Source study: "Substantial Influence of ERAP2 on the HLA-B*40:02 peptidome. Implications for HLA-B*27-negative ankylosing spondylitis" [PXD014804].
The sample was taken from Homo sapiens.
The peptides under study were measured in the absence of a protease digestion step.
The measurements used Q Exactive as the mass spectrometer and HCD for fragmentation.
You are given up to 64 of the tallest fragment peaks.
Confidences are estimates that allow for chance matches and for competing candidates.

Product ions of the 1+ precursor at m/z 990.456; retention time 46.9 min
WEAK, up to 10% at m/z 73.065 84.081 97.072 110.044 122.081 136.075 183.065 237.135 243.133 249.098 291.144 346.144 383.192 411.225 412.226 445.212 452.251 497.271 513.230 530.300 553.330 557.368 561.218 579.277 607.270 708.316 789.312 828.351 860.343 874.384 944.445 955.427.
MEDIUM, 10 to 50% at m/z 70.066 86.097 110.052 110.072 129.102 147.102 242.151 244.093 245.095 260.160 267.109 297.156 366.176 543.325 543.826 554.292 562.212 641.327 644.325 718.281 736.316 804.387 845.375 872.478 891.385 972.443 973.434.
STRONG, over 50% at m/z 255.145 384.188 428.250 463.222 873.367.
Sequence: GEYSGIEHV (99%)
Calculated mass: 989.4454 Da
Bond coverage: 7 of 8
Species: Homo sapiens
Measured neutral mass: 989.449 Da
Stretches of unproven order: G1-E2
Marked peaks: 86.097 = L/I immonium, 110.072 = H immonium, 136.075 = Y immonium, 237.135 = y_2-H2O+, 255.145 = y_2+, 366.176 = y_3-H2O+, 384.188 = y_3+, 497.271 = y_4+, 554.292 = y_5+, 579.277 = a_6+, 607.270 = b_6+, 641.327 = y_6+, 708.316 = a_7+, 736.316 = b_7+, 804.387 = y_7+, 845.375 = a_8+, 873.367 = b_8+, 972.443 = precursor-H2O+, 973.434 = precursor-NH3+